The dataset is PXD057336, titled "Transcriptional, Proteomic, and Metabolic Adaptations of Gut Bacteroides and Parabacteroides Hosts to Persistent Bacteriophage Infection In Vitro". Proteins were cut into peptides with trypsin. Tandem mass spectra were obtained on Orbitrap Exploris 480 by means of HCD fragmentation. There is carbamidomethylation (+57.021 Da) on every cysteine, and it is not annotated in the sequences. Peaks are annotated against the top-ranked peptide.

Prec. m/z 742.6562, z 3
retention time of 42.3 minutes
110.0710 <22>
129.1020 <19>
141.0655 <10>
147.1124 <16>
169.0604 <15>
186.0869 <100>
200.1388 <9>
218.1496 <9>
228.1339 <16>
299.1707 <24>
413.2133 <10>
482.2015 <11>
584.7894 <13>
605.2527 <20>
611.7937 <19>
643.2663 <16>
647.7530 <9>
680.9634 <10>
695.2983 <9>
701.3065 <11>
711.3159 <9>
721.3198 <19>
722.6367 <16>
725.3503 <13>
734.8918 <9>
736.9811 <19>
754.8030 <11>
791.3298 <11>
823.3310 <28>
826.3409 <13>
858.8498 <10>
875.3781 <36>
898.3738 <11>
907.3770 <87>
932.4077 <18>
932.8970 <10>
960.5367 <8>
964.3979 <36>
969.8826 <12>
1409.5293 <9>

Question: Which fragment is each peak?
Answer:
y1 +K	147.1124
y2 +A	218.1496
y6	695.2983
y7 +M	826.3409
y8^2 +H	482.2015
y11^2 +SED	647.7530
y12 +D	1409.5293
y13^2 +V	754.8030
y14^2 +H	823.3310
y15^2 +A	858.8498
y16^2 +P	907.3770
y17^2 +N	964.3979
y17^3	643.2663
y18^3 +I	680.9634
b2 +AN	186.0869
b3 +I	299.1707
b4 +N	413.2133
y1-H2O	129.1020
y2-H2O	200.1388
y14-CH4SO^2	791.3298
y16-CH4SO^2	875.3781
y16-H2O^2	898.3738
b2-NH3	169.0604
parent-CH4SO^3	721.3198
parent-NH3^3	736.9811
internal NI	228.1339
immonium H	110.0710

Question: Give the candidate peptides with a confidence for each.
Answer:
  ANINPAHVDSEDHMESNM(ox)AK [85%]
  ANINPAHVDSEDHM(ox)ESNMAK [15%]
Localization is not certain.